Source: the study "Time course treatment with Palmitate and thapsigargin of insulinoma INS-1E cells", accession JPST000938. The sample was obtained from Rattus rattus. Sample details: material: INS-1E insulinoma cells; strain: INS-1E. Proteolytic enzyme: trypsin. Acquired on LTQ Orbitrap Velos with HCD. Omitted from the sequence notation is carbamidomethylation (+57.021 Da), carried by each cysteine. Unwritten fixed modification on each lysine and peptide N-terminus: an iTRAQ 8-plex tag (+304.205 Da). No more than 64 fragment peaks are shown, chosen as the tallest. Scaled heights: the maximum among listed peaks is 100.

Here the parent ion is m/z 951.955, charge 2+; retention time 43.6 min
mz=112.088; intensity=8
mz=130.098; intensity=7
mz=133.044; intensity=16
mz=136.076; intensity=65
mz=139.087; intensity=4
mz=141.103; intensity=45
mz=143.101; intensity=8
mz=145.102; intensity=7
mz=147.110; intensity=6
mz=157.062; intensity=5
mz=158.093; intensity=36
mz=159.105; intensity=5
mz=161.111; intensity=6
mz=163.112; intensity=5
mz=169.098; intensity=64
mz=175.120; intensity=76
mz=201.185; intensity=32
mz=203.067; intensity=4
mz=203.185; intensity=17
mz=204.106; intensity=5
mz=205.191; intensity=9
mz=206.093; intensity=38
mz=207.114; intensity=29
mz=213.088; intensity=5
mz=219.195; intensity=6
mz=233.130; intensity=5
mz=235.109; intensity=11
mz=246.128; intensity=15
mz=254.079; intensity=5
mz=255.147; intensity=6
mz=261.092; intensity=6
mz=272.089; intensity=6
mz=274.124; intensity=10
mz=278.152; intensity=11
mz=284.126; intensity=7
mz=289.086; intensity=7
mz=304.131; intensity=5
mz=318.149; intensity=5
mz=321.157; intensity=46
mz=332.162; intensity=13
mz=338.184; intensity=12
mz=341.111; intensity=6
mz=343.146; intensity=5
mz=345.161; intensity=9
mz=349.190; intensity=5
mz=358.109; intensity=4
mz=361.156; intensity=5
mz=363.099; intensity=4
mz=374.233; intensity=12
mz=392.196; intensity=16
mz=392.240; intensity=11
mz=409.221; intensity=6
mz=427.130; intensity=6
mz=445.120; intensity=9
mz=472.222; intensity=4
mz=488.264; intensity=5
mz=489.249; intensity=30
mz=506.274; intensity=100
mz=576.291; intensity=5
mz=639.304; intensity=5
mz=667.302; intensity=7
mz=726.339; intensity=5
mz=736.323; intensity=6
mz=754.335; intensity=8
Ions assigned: imm(R-NH3) = 112.088; imm(C(cam)) = 133.044; imm(Y) = 136.076; int PA-CO = 141.103; y1-NH3 = 158.093; int PA = 169.098; y1 = 175.120; int AY-CO = 207.114; int DP = 213.088; int AY = 235.109; int LC-CO = 246.128; int LC = 274.124; int ADP = 284.126; y2-NH3 = 321.157; int PAY = 332.162; y2 = 338.184; int CSL-H2O = 343.146; int CLA = 345.161; int CSL = 361.156; int DCS = 363.099; y3-NH3 = 392.196; b1 = 392.240; y3 = 409.221; y4-H2O = 488.264; y4 = 506.274; a3 = 639.304; b3 = 667.302; a4 = 726.339; b4-H2O = 736.323; b4 = 754.335
ID: SDCSLCLAADPAYR [confident, 99%]
Chemical formula: C72[13C]7H127N22[15N]O27S2
Monoisotopic mass: 1901.8918 Da
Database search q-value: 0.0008
Protein: Plexin-B2 (Plxnb2, A6K7K6)
Protein positions: 767-780